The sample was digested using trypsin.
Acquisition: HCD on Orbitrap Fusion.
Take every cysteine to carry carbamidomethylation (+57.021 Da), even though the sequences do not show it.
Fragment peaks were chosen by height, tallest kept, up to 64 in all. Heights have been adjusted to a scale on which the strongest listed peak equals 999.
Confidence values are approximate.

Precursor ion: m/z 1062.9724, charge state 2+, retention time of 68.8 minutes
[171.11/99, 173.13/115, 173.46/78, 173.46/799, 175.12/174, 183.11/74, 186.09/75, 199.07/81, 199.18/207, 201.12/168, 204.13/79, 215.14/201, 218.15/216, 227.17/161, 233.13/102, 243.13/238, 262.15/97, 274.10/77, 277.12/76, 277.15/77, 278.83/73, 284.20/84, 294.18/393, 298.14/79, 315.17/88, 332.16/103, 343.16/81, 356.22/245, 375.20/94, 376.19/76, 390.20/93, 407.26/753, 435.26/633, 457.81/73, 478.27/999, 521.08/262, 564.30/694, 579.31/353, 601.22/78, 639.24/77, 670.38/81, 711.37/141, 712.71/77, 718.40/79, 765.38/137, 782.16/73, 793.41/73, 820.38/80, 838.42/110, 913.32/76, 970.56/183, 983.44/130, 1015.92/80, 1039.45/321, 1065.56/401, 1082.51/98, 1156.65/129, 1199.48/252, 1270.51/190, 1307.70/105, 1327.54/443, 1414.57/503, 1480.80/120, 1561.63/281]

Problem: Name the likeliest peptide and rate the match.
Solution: (pyro)-QPLLEFSGACGGCGETPYAK - very high, 99%

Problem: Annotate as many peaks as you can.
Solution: int(LL-CO) at 199.18, y2-NH3 at 201.12, int(LE-CO) at 215.14, y2 at 218.15, int(LL) at 227.17, int(LE) at 243.13, int(EF) at 277.12, a3 at 294.18, int(PYA) at 332.16, int(LLE) at 356.22, int(LEF) at 390.20, a4 at 407.26, b4 at 435.26, y4 at 478.27, b5 at 564.30, y5 at 579.31, b6 at 711.37, y7 at 765.38, y10 at 1039.45, y11 at 1199.48, y12 at 1270.51, y13 at 1327.54, y14 at 1414.57, y15 at 1561.63

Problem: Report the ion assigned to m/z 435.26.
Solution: Ion: b4. m/z: 435.26. Corresponds to the first 4 residues (QPLL), charge 1+.

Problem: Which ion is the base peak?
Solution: At m/z 478.27 the ion is y4, which denotes the last 4 residues (PYAK), charge 1+.